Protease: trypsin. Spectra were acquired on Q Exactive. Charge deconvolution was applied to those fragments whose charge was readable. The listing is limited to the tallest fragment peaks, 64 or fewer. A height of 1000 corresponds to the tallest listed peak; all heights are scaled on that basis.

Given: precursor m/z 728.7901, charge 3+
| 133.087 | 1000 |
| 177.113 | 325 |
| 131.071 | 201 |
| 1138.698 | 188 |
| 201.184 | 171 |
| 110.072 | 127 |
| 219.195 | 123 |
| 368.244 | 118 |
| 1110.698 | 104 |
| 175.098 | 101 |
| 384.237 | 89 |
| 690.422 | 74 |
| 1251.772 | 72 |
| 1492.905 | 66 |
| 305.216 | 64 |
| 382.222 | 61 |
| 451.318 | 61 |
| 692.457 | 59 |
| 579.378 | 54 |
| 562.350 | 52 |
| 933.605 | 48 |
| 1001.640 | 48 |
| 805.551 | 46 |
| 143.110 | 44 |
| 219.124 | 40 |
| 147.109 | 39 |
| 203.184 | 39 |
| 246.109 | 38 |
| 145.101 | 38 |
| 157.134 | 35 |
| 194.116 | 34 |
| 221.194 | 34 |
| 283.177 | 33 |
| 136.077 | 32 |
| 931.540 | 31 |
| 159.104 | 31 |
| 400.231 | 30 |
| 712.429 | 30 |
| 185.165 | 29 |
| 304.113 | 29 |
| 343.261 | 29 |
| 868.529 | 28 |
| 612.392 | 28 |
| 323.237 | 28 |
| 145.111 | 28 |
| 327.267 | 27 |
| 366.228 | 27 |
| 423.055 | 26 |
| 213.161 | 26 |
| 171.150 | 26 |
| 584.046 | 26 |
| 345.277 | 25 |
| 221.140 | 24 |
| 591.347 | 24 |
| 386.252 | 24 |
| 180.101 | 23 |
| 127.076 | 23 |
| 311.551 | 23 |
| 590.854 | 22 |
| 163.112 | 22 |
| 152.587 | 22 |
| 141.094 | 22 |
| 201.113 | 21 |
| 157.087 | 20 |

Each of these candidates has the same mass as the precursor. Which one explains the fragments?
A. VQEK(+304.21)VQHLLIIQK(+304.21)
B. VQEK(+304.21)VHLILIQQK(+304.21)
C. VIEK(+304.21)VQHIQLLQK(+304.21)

(C)

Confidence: 99%
Interpreted peaks: {"b7": 1138.698, "imm H": 110.072, "a7": 1110.698, "b9²⁺": 690.422, "b8": 1251.772, "b10": 1492.905, "whole tag": 305.216, "y1": 451.318, "y3": 692.457, "y2": 579.378, "y2-NH3": 562.350, "y5": 933.605, "b6": 1001.640, "y4": 805.551, "a2": 185.165, "b2": 213.161}